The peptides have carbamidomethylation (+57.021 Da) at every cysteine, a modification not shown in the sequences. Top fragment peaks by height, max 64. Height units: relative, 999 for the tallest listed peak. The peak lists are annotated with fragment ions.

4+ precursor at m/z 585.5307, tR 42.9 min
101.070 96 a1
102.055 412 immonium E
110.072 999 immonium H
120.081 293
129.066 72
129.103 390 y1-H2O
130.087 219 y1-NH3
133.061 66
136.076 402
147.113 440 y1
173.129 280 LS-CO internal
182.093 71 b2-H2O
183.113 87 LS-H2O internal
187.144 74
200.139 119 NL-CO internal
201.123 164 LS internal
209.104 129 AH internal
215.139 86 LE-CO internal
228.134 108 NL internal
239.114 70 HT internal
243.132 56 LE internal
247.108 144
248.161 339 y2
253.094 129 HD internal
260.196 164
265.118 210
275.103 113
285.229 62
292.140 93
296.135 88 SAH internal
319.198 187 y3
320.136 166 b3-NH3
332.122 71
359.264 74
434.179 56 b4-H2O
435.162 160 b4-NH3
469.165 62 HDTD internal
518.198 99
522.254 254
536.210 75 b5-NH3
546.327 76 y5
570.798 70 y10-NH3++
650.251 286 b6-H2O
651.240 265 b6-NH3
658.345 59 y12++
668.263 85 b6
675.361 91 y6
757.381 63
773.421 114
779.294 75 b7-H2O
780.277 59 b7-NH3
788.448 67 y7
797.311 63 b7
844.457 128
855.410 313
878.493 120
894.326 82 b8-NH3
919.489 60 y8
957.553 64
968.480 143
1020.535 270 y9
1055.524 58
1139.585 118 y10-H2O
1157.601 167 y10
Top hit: QAHDTDENLSAHTMLENLATK, confident, 99%
Molecular formula: C96H155N29O37S | Calculated mass: 2338.0859 Da | Error: +3.3 ppm | Bond coverage: 12 of 20 | From protein: Glycine reductase complex protein GrdC (grdC, S6A7X5) | Residues: 173-193 | Measured neutral mass: 2338.094 Da | Residues the ladder does not order: Q1-D6, N8-L9, S10-A11, N17-L18

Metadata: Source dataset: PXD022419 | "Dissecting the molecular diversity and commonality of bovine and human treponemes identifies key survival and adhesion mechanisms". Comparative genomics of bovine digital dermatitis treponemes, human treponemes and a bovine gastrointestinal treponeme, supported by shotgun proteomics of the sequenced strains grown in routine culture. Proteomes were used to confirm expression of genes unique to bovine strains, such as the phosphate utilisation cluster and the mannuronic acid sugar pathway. Experimental condition: organism: Treponema pedis; material: cell pellet. Proteins were subjected to digestion with trypsin. Instrument | Q Exactive.